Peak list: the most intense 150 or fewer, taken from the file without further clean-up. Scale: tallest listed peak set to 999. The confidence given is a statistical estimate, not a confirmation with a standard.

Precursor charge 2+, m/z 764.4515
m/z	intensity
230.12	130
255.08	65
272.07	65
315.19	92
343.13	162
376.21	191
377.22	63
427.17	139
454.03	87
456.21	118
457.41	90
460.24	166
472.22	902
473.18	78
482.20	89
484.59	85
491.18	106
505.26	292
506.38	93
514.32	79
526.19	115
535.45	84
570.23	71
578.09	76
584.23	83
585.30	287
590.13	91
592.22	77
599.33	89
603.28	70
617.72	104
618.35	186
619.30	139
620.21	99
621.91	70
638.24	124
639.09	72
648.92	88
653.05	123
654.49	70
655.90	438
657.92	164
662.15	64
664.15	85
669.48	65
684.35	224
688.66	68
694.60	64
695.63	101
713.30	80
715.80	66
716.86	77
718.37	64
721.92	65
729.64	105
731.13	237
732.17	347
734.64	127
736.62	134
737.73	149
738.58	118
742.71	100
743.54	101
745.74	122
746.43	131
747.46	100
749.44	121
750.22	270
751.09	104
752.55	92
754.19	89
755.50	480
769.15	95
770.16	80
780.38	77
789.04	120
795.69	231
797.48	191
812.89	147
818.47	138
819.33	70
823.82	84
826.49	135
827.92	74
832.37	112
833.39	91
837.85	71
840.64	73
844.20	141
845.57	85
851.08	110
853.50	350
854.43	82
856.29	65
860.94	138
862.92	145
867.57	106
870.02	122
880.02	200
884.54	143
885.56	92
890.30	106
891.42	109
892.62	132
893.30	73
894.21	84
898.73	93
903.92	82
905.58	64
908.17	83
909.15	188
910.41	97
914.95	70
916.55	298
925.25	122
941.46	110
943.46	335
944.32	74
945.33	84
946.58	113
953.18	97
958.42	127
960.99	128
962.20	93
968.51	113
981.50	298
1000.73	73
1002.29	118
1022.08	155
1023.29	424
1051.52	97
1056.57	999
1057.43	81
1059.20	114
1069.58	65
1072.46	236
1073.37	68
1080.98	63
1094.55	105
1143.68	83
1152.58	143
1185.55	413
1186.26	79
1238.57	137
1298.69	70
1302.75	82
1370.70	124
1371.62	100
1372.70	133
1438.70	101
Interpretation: (tmt)-LLEVLSGDSLPR (99%)
Formula: C65[13C]4H119N16[15N]O21 | Theoretical neutral mass: 1526.8871 Da | Precursor error: +0.9 ppm | From protein: Plectin (PLEC, Q15149) | Position in protein: 216-227 | Organism: Homo sapiens | Measured neutral mass: 1526.888 Da | Termini: one end was not made by the enzyme
Fragment matches:
1056.57	b8
472.22	y4
755.50	precursor-H2O^2
1185.55	y11
943.46	y9
585.30	b3
1072.46	y10
684.35	b4
797.48	b5
343.13	b1
884.54	b6
456.21	b2
941.46	b7
315.19	a1
885.56	b6 isotope
1057.43	b8 isotope
713.30	y7-H2O
473.18	y4 isotope
944.32	y9 isotope
570.23	y5-NH3
1073.37	y10 isotope
272.07	y2
255.08	y2-NH3

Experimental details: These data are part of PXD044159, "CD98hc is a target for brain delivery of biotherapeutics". The biological material was derived from Homo sapiens. Brain capillaries lysed in DDM buffer, sonicated, reduced/alkylated, TCA-precipitated, LysC/trypsin digested, TMT 10-plex labelled, pooled, high-pH reversed-phase fractionated into 8 fractions; LC-MS2/MS3 on Orbitrap Fusion. Proteolysis: trypsin. MS2 spectra: CID, acquired on Orbitrap Fusion. MS2 resolution: low (0.5 m/z tolerance).